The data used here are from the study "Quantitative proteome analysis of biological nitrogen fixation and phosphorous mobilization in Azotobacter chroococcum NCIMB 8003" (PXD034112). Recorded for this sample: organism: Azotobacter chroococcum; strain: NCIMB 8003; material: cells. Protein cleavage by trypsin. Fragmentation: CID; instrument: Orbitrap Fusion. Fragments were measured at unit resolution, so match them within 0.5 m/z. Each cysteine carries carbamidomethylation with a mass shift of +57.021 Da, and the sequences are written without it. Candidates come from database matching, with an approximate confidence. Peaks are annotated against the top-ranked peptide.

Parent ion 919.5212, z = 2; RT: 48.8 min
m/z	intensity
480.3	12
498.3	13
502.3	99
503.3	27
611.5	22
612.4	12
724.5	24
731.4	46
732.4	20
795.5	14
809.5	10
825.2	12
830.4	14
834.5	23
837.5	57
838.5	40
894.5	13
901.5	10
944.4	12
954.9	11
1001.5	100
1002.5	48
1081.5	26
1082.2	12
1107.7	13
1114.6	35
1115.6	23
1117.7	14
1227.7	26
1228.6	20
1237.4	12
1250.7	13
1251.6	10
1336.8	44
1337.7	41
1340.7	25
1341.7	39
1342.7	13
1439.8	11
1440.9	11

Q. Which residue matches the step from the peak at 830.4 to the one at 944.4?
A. Gap of 114.0 observed, consistent with residue mass 114.0 for asparagine (N).

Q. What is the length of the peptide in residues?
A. 18 residues.

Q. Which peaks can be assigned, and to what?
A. 480.3: b5-H2O, 498.3: b5, 502.3: y4, 503.3: y4 isotope, 611.5: b6, 612.4: b6 isotope, 724.5: b7, 731.4: y7, 732.4: y7 isotope, 809.5: a8, 830.4: y8, 837.5: b8, 894.5: b9, 944.4: y9, 1001.5: y10, 1002.5: y10 isotope, 1107.7: b11, 1114.6: y11, 1115.6: y11 isotope, 1227.7: y12, 1228.6: y12 isotope, 1336.8: b14, 1337.7: b14 isotope, 1340.7: y13, 1439.8: y14, 1440.9: y14 isotope

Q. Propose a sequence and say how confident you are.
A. GVNKVILIGNVGGDPETR (firm)